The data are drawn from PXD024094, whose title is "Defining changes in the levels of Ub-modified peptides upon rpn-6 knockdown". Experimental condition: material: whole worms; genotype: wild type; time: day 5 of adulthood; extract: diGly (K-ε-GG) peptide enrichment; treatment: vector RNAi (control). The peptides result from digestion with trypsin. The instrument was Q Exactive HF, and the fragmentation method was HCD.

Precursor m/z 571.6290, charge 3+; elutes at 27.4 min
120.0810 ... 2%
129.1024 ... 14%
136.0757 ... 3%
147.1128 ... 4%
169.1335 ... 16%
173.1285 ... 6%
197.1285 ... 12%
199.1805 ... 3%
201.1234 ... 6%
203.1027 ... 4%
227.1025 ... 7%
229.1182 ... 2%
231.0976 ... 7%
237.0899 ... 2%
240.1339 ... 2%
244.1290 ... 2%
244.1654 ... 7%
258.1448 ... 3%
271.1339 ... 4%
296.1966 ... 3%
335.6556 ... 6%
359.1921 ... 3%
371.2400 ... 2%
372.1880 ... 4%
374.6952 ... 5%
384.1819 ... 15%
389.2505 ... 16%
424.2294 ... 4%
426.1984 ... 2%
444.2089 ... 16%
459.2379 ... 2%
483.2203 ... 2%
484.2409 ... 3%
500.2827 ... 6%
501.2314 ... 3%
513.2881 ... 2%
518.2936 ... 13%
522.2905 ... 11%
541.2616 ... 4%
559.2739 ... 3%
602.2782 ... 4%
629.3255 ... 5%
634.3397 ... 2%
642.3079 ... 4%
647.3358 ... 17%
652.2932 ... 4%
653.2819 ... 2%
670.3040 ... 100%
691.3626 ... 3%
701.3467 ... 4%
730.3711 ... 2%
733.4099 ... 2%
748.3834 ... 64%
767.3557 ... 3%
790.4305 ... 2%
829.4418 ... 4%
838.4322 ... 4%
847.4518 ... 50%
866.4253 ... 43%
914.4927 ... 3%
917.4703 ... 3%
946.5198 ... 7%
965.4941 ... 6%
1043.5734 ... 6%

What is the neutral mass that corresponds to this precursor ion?
Multiplying (m/z − 1.00728) by 3 gives a neutral mass of 1711.865 Da.

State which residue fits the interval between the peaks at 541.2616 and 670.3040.
Subtraction gives 129.0424, which matches the residue mass of glutamate (E) (129.0426).

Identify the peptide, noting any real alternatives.
KEDAPEPVVTEEK(gg)K (prob. 99%)

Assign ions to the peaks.
147.1128,y1
389.2505,y2
518.2936,y3
647.3358,y4
748.3834,y5
374.6952,y5^2
847.4518,y6
424.2294,y6^2
946.5198,y7
1043.5734,y8
522.2905,y8^2
258.1448,b2
444.2089,b4
541.2616,b5
271.1339,b5^2
670.3040,b6
335.6556,b6^2
767.3557,b7
384.1819,b7^2
866.4253,b8
965.4941,b9
129.1024,y1-H2O
371.2400,y2-H2O
500.2827,y3-H2O
629.3255,y4-H2O
730.3711,y5-H2O
829.4418,y6-H2O
513.2881,y8-H2O^2
240.1339,b2-H2O
426.1984,b4-H2O
652.2932,b6-H2O
653.2819,b6-NH3
642.3079,a6
838.4322,a8
169.1335,int PV-CO
173.1285,int VT-CO
197.1285,int PV
201.1234,int VT
203.1027,int TE-CO
227.1025,int PE
231.0976,int TE
296.1966,int PVV
372.1880,int EK(gg)
483.2203,int EEK(gg)-H2O
501.2314,int EEK(gg)
602.2782,int TEEK(gg)

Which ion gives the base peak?
The ion b6 accounts for m/z 670.3040: the first 6 residues (KEDAPE), charge 1+.